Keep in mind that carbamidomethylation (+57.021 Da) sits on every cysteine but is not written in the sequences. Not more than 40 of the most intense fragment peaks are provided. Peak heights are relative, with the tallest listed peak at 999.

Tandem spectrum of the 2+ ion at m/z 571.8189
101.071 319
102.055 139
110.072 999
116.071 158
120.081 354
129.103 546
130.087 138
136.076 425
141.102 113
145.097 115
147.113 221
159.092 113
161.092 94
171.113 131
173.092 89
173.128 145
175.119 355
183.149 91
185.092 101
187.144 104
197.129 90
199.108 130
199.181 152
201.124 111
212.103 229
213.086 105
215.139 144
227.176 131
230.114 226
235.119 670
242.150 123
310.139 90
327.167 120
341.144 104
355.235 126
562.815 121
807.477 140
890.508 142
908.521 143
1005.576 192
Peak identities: y1 at 175.119; y7 at 807.477; y8 at 908.521; y9 at 1005.576; b2 at 235.119; y8-H2O at 890.508; prec-H2O(2+) at 562.815; imm H at 110.072; imm F at 120.081
Likeliest peptide: HPTTIITGFR (moderate)

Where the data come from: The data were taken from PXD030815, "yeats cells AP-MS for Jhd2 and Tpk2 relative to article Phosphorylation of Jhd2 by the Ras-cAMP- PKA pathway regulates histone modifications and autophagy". The specimen is from Saccharomyces cerevisiae. Conditions of this sample: material: affinity-purified protein complexes from cell lysate; medium: YPD rich medium; time: grown to OD600 1.0; extract: anti-FLAG or IgG bead affinity purification, on-bead trypsin digest. Enzyme: trypsin. Setup: Q Exactive HF, HCD.